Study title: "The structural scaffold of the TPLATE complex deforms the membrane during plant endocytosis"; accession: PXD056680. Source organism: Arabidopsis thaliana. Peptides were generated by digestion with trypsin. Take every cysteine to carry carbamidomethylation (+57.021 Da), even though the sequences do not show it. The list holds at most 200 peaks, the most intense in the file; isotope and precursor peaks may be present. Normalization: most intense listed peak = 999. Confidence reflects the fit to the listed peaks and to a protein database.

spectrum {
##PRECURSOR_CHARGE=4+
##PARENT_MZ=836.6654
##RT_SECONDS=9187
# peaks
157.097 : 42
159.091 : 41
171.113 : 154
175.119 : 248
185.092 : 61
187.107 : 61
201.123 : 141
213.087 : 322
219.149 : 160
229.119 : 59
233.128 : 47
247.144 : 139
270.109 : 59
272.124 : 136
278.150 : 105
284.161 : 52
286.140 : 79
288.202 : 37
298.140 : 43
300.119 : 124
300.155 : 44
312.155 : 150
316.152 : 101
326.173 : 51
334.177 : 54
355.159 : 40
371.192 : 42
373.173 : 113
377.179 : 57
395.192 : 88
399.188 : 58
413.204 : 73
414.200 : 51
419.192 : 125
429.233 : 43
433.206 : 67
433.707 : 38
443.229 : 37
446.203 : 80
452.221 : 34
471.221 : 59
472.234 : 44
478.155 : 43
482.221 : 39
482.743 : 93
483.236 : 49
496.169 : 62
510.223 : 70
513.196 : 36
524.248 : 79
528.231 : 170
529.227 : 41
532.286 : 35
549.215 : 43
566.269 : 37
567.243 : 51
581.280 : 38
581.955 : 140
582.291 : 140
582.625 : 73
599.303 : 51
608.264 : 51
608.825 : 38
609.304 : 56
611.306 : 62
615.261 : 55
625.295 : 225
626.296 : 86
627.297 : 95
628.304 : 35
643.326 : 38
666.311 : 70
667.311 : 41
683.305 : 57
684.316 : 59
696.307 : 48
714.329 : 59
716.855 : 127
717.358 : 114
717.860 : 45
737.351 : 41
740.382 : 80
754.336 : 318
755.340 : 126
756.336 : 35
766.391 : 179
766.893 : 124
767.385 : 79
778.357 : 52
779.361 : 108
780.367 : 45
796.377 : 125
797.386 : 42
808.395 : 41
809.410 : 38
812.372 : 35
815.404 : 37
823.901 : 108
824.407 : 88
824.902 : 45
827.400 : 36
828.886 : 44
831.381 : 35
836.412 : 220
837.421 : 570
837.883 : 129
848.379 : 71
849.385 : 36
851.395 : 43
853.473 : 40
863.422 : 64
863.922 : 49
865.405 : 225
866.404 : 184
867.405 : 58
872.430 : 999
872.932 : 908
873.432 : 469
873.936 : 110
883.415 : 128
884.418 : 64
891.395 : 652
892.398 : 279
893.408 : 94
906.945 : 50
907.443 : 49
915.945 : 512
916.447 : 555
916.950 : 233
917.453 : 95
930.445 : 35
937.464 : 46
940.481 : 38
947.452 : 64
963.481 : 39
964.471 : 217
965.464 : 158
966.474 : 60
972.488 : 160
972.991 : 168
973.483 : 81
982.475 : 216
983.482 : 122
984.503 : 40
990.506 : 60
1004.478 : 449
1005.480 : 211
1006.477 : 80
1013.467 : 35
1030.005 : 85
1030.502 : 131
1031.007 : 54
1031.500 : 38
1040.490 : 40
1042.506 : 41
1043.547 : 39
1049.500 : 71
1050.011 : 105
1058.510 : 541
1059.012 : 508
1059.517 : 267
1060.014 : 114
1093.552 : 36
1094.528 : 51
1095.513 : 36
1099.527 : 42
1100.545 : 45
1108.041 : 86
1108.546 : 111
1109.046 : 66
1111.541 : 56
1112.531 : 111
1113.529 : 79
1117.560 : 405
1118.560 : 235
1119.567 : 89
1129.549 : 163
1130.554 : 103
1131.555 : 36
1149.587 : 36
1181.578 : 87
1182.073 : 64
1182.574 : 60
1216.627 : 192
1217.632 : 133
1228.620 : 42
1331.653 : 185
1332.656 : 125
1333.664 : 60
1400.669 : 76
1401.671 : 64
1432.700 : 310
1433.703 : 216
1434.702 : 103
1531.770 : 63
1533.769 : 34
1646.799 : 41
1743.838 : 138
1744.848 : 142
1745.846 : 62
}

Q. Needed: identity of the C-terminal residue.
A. Arginine, symbol R.

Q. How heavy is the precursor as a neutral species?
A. 3342.632 Da, the result of (m/z minus 1.00728) times 4.

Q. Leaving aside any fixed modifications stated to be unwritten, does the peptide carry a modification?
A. No, none.

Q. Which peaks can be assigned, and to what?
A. 157.097: internal-VG | 171.113: b(2) | 175.119: y(1) | 185.092: internal-SP | 187.107: internal-SV | 201.123: internal-LS | 213.087: internal-PD | 219.149: internal-VF-CO | 229.119: internal-VE | 247.144: internal-VF | 270.109: internal-GPD | 272.124: internal-VGD | 286.140: internal-GDL | 298.140: internal-DLS-H2O | 300.119: internal-SPD | 300.155: b(3) | 312.155: internal-PDV | 316.152: internal-DLS | 326.173: internal-PDL | 334.177: internal-SVF | 373.173: internal-GDLS | 377.179: y(3) | 399.188: internal-SPDV | 413.204: internal-PDLS | 414.200: b(4) | 419.192: internal-FVGD | 429.233: internal-TDVL | 446.203: y(7)²⁺ | 471.221: b(5) | 524.248: y(4) | 528.231: internal-PDVTD | 581.955: y(15)³⁺ | 582.291: y(15)³⁺ M+1 | 582.625: y(15)³⁺ M+2 | 608.264: y(5)-NH3 | 608.825: y(10)²⁺ | 625.295: y(5) | 626.296: y(5) M+1 | 627.297: internal-PDVTDV | 628.304: internal-PDVTDV M+1 | 683.305: b(7) | 716.855: y(12)²⁺ | 717.358: y(12)²⁺ M+1 | 717.860: y(12)²⁺ M+2 | 754.336: y(6) | 755.340: y(6) M+1 | 766.391: y(13)²⁺ | 766.893: y(13)²⁺ M+1 | 779.361: b(8)-NH3 | 780.367: b(8)-NH3 M+1 | 796.377: b(8) | 797.386: b(8) M+1 | 823.901: y(14)²⁺ | 824.407: y(14)²⁺ M+1 | 824.902: y(14)²⁺ M+2 | 863.422: y(15)-H2O²⁺ | 863.922: y(15)-H2O²⁺ M+1 | 865.405: b(9)-H2O | 866.404: b(9)-H2O M+1 | 867.405: b(9)-H2O M+2 | 872.430: y(15)²⁺ | 872.932: y(15)²⁺ M+1 | 873.432: y(15)²⁺ M+2 | 873.936: y(15)²⁺ M+3 | 883.415: b(9) | 884.418: b(9) M+1 | 891.395: y(7) | 892.398: y(7) M+1 | 893.408: y(7) M+2 | 906.945: y(16)-H2O²⁺ | 907.443: y(16)-H2O²⁺ M+1 | 915.945: y(16)²⁺ | 916.447: y(16)²⁺ M+1 | 916.950: y(16)²⁺ M+2 | 917.453: y(16)²⁺ M+3 | 963.481: y(17)-H2O²⁺ | 964.471: b(10)-H2O | 972.488: y(17)²⁺ | 972.991: y(17)²⁺ M+1 | 982.475: b(10) | 983.482: b(10) M+1 | 1004.478: y(8) | 1005.480: y(8) M+1 | 1006.477: y(8) M+2 | 1030.005: y(18)²⁺ | 1030.502: y(18)²⁺ M+1 | 1031.007: y(18)²⁺ M+2 | 1031.500: y(18)²⁺ M+3 | 1049.500: y(19)-H2O²⁺ | 1050.011: y(19)-NH3²⁺ | 1058.510: y(19)²⁺ | 1059.012: y(19)²⁺ M+1 | 1059.517: y(19)²⁺ M+2 | 1060.014: y(19)²⁺ M+3 | 1099.527: y(20)-NH3²⁺ | 1100.545: y(9)-NH3 | 1108.041: y(20)²⁺ | 1108.546: y(20)²⁺ M+1 | 1109.046: y(20)²⁺ M+2 | 1111.541: b(11)-H2O | 1112.531: b(11)-NH3 | 1113.529: b(11)-NH3 M+1 | 1117.560: y(9) | 1118.560: y(9) M+1 | 1119.567: y(9) M+2 | 1129.549: b(11) | 1130.554: b(11) M+1 | 1131.555: b(11) M+2 | 1181.578: y(21)²⁺ | 1182.073: y(21)²⁺ M+1 | 1182.574: y(21)²⁺ M+2 | 1216.627: y(10) | 1217.632: y(10) M+1 | 1228.620: b(12) | 1331.653: y(11) | 1332.656: y(11) M+1 | 1333.664: y(11) M+2 | 1400.669: b(14) | 1401.671: b(14) M+1 | 1432.700: y(12) | 1433.703: y(12) M+1 | 1434.702: y(12) M+2 | 1531.770: y(13) | 1646.799: y(14) | 1743.838: y(15) | 1744.848: y(15) M+1 | 1745.846: y(15) M+2

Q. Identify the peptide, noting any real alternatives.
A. AVENGPDLSVFVGDLSPDVTDVLLHETFSDR
P(correct): 99%

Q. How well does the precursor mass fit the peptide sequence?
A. The theoretical m/z is 836.6637, which gives an error of +2.1 ppm.

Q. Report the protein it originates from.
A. Polyadenylate-binding protein RBP47B (RBP47B, Q0WW84), residues 195 to 225 (not unique: other genes encoding it, 1).

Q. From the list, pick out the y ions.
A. y1, y3, y4, y5, y6, y7, y8, y9, y10, y11, y12, y13, y14, y15, y16, y17, y18, y19, y20 and y21.